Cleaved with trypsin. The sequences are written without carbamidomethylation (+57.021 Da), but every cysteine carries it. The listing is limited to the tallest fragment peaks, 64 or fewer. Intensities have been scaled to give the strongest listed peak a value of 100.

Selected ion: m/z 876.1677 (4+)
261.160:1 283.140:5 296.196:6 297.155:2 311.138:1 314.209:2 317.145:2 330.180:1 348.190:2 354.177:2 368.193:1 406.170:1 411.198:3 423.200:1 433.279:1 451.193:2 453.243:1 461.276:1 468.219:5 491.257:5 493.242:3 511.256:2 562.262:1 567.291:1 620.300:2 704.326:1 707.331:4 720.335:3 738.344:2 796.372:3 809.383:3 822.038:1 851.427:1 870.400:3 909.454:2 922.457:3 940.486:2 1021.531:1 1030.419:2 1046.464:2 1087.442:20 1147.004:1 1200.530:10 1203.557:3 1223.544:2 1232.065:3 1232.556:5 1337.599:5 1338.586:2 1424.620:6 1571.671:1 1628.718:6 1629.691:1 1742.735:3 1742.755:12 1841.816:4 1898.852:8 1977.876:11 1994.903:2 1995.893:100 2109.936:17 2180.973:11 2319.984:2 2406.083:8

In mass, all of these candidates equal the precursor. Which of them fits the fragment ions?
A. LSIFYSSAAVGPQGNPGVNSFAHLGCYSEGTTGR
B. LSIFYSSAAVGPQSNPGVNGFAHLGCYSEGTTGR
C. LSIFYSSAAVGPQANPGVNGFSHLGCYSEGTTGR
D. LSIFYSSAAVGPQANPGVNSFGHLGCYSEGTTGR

C, sequence LSIFYSSAAVGPQANPGVNGFSHLGCYSEGTTGR.

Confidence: firm, 99%
Peak annotations: 261.160 (int IF); 283.140 (int GPQ); 296.196 (b3-H2O+); 297.155 (int PQA); 311.138 (int FY); 314.209 (b3+); 317.145 (int SSAA); 330.180 (int SIF-H2O); 348.190 (int SIF); 354.177 (int GPQA); 368.193 (int NPGV); 406.170 (int NGFS); 411.198 (int PQAN); 433.279 (a4+); 461.276 (b4+); 491.257 (y5+); 511.256 (int SIFY); 620.300 (y6+); 707.331 (y7+); 851.427 (b8-H2O+); 870.400 (y8+); 922.457 (b9-H2O+); 940.486 (b9+); 1021.531 (b10-H2O+); 1030.419 (y9+); 1046.464 (y20-H2O++); 1087.442 (y10+); 1200.530 (y11+); 1203.557 (y23++); 1223.544 (y24-NH3++); 1232.065 (y24++); 1232.556 (y24++ 13C); 1337.599 (y12+); 1424.620 (y13+); 1571.671 (y14+); 1628.718 (y15+); 1742.755 (y16+); 1841.816 (y17+); 1898.852 (y18+); 1977.876 (y19-H2O+); 1995.893 (y19+); 2109.936 (y20+); 2180.973 (y21+); 2406.083 (y23+)